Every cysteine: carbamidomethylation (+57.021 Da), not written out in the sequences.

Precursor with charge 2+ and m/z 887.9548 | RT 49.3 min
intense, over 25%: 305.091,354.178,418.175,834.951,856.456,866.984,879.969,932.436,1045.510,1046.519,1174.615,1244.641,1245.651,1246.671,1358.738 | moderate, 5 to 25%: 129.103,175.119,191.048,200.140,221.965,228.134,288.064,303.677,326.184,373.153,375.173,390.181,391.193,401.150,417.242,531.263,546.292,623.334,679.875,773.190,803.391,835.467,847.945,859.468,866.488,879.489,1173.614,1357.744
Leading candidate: (+43.01)-M(+15.99)NLIAKLEQEEIER [85%]
Modifications: carbamylation on the N-terminus and oxidation on M1 | Elemental formula: C74H127N21O27S | Monoisotopic mass: 1773.8931 Da | Explained intensity: 36% | Residues the ladder does not order: Q9-E10, I12-E13
Fragment matches:
175.119  y1
417.242  y3
546.292  y4
803.391  y6
932.436  y7
1045.510  y8
1173.614  y9
1244.641  y10
1357.744  y11
191.048  b1
305.091  b2
418.175  b3
531.263  b4
288.064  b2-NH3
354.178  b3-CH4SO
401.150  b3-NH3
390.181  a3

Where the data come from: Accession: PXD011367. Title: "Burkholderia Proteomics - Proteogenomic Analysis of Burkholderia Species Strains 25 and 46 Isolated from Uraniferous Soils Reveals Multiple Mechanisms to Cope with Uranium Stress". Organism(s): Burkholderia sp. H5.7(2011). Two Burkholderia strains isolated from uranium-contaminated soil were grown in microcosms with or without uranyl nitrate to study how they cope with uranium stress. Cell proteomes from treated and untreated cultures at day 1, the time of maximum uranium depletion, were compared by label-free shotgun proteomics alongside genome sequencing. Recorded for this sample: strain: SRS-46; genome: SAMN08567954; material: cells; treatment: untreated (no uranium); dose: 0 µM uranium; time: 1 day; medium: 4 M medium with 0.04% yeast extract. Proteins were cut into peptides with trypsin. Instrument of acquisition: Q Exactive.